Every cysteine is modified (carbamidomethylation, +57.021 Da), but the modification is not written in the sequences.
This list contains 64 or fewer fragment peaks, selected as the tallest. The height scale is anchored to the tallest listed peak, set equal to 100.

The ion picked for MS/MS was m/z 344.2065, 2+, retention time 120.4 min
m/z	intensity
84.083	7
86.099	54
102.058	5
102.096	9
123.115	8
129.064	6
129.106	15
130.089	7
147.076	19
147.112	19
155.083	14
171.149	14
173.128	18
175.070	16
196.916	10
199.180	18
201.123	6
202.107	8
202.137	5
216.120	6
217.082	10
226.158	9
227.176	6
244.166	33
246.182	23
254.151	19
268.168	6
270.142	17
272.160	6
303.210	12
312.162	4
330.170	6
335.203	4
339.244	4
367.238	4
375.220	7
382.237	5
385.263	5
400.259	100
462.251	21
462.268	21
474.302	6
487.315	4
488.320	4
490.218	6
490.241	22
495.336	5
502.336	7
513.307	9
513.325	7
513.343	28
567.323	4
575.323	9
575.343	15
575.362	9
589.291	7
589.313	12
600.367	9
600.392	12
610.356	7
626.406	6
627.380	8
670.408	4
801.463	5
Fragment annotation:
147.112 y1 +K
246.182 y2 +V
303.210 y3 +G
400.259 y4 +P
513.343 y5 +L
600.367 y6 +S
175.070 b2 +SS
129.106 y1-H2O
130.089 y1-NH3
270.142 b3-H2O
147.076 a2
335.203 precursor-H2O++
254.151 internal PGV
268.168 internal LPG
367.238 internal LPGV
84.083 K-NH3 immonium
86.099 L/I immonium
Match: SSLPGVK
Chance of being right: 0.99
Modifications: none | Formula: C30H54N8O10 | Theoretical neutral mass: 686.3963 Da | Residues the ladder does not order: none

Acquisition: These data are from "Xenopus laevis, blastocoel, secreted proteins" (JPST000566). The biological source of the sample is Xenopus laevis. enzyme=trypsin.